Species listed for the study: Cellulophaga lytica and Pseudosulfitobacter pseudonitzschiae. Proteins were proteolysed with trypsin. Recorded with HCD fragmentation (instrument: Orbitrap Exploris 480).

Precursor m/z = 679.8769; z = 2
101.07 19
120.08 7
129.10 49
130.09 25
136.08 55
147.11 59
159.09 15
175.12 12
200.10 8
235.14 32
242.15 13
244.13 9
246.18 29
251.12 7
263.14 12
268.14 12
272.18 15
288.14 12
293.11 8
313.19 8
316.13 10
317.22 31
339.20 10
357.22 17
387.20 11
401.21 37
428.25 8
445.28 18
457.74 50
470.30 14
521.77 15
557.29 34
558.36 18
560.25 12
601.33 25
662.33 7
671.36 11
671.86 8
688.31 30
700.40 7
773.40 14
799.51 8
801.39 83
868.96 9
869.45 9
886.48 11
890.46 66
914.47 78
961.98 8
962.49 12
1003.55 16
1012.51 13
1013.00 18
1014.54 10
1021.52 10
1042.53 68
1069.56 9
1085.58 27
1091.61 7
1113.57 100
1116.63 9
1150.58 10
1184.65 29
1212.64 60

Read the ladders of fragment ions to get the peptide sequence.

Since the precursor at m/z 679.8769 has charge 2+, its neutral mass is 1357.739 Da.

y ions, from the C-terminus, starting at water plus a proton (19.018):
y1 147.11: +128.09 = K
y2 246.18: +99.07 = V
y3 317.22: +71.04 = A
y4 445.28: +128.06 = Q
y5 558.36: +113.08 = L/I
y7 799.51: +241.15 = possibly L/I + Q
y9 1091.61: +292.10 = possibly E + Y
From the final y ion to the full peptide (MH+): 267.14 = a stretch that the mass alone does not identify

For the b series, read from the N-terminus and start from a proton (1.007):
b? 268.14: +267.13 = a stretch that the mass alone does not identify
b? 560.25: +292.11 = possibly E + Y
b? 688.31: +128.06 = Q
b? 801.39: +113.08 = L/I
b? 914.47: +113.08 = L/I
b? 1042.53: +128.06 = Q
b? 1113.57: +71.04 = A
b? 1212.64: +99.07 = V
Interval from the last b ion to the full peptide (MH+ less H2O): 128.10 = K

Reading, N- to C-terminus: [267.13 Da][292.11 Da]QLLQAVK (unresolved stretches are given as masses). Read L as L or I.

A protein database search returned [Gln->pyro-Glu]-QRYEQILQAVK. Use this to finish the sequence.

Gap 267.13 -> [Gln->pyro-Glu]-QR (267.133)
Gap 292.11 -> YE (292.106)
The peptide's calculated mass is 1357.735 Da.

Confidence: 0.99
Peak labels: 101.07 is Q immonium; 129.10 is y1-H2O; 130.09 is y1-NH3; 136.08 is Y immonium; 147.11 is y1; 200.10 is int QA; 242.15 is int QI; 246.18 is y2; 268.14 is b2; 293.11 is int YE; 313.19 is int LQA; 317.22 is y3; 428.25 is y4-NH3; 445.28 is y4; 457.74 is b7 2+; 521.77 is b8 2+; 557.29 is b9 2+; 558.36 is y5; 560.25 is b4; 671.36 is precursor-NH3 2+; 688.31 is b5; 773.40 is a6; 799.51 is y7; 801.39 is b6; 886.48 is a7; 914.47 is b7; 1014.54 is a8; 1042.53 is b8; 1085.58 is a9; 1091.61 is y9; 1113.57 is b9; 1184.65 is a10; 1212.64 is b10